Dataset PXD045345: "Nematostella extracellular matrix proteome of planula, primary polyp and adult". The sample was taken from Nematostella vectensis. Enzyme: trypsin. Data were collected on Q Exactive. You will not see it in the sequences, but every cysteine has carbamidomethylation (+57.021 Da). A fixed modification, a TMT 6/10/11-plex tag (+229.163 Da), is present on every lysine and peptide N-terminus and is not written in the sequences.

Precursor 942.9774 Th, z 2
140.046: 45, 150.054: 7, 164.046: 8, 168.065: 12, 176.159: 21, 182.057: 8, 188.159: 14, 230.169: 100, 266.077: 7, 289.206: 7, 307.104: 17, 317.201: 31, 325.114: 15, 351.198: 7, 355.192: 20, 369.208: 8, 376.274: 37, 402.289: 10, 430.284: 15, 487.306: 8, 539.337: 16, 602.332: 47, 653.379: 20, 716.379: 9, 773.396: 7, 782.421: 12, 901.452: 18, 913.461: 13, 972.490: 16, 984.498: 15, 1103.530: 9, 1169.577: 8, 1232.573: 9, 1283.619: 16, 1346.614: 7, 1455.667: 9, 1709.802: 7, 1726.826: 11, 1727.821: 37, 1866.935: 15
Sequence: SLGDNGQAMENYK
Assignment confidence: uncertain, 50%
Alternatives: SIGDNGQAMENYK, uncertain, 50%
Mass alone cannot separate the I and L versions.
Measured neutral mass: 1883.940 Da
Peak assignments for the first candidate:
whole tag: 230.169
a1: 289.206
b1: 317.201
y1: 376.274
a2: 402.289
b2: 430.284
b3: 487.306
y2: 539.337
b4: 602.332
y3: 653.379
b5: 716.379
b6: 773.396
y4: 782.421
b7: 901.452
y5: 913.461
b8: 972.490
y6: 984.498
b9: 1103.530
y8: 1169.577
b10: 1232.573
y9: 1283.619
b11: 1346.614
y11: 1455.667